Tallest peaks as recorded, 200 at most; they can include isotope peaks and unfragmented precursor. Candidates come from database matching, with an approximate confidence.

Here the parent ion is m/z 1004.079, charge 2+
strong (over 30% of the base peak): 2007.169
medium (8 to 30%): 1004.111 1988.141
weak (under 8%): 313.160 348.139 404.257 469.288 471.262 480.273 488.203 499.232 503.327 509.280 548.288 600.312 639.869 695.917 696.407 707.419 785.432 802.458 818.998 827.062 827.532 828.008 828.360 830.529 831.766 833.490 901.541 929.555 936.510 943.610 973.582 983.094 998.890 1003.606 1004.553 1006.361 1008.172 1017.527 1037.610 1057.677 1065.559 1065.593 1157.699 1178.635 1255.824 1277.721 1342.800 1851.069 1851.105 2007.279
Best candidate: (+57.02)-VPTPNVSVVDLVINVEKK (about even)
Precursor neutral mass: 2006.143 Da
Explained peaks: 404.257 -> y3+, 503.327 -> y4+, 548.288 -> b5-H2O+, 1065.559 -> b10+, 1178.635 -> b11+, 1277.721 -> b12+, 1342.800 -> y12+, 1851.069 -> y17+, 2007.169 -> p+

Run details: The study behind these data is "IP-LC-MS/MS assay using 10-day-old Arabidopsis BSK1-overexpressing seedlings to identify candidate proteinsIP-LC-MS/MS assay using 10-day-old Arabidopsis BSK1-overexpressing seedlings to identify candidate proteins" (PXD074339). Species sampled: Arabidopsis thaliana. Sample details: material: seedlings; time: 10 days; extract: anti-GFP immunoprecipitation. Enzyme used for proteolysis: trypsin. Data were collected with CID fragmentation on timsTOF Pro.